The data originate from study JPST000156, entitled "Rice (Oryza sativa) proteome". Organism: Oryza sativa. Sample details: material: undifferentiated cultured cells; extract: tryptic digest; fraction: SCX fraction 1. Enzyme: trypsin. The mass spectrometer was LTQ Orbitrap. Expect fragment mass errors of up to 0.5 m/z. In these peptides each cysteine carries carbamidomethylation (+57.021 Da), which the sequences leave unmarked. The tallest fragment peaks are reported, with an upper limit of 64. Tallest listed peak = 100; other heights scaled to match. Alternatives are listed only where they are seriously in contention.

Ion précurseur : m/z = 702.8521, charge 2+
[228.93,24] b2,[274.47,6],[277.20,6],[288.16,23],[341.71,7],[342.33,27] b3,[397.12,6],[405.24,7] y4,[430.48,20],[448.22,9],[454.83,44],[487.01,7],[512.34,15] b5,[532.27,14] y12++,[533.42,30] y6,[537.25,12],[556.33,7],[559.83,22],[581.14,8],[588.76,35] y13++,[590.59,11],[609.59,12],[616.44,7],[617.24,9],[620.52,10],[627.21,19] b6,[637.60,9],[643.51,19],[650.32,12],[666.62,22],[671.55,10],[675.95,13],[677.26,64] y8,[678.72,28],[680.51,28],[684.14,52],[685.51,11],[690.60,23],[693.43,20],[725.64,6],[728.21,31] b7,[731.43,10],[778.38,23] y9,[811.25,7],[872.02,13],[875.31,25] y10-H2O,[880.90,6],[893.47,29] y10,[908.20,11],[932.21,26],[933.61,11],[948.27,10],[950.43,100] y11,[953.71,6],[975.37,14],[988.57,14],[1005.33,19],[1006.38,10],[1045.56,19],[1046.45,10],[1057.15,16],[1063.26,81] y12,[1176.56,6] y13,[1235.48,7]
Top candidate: DLILGDTGSGANGSK (0.99)
Chemical formula: C57H97N17O24; Calculated mass: 1403.6892 Da; Precursor error: +0.3 ppm; Order not shown by the fragments: D1-L2, G8-S9, G10-A11, N12-K15